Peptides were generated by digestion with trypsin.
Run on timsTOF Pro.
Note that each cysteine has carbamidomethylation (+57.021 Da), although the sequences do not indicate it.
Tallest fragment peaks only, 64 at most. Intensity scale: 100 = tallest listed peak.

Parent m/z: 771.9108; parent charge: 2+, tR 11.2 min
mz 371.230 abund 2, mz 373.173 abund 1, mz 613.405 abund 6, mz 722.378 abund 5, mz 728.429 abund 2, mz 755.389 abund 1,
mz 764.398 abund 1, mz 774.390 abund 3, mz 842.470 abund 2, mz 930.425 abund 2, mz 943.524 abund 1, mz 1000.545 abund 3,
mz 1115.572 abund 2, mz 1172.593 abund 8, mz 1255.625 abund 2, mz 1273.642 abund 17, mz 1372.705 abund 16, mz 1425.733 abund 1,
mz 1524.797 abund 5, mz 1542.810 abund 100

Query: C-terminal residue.
The residue is lysine (K).

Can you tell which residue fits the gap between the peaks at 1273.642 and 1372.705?
Delta = 99.063; match: valine (V) (residue mass 99.068).

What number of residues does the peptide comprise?
The peptide is 16 residues long.

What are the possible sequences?
VAVTGDGTNDGPALKK
Certainty: 99%

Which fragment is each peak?
371.230 b4 | 373.173 VTGD internal | 613.405 y6 | 722.378 y15^2+ | 728.429 y7 | 842.470 y8 | 930.425 b10 | 943.524 y9 | 1000.545 y10 | 1115.572 y11 | 1172.593 y12 | 1255.625 y13-18 | 1273.642 y13 | 1372.705 y14 | 1425.733 y15-18 | 1542.810 precursor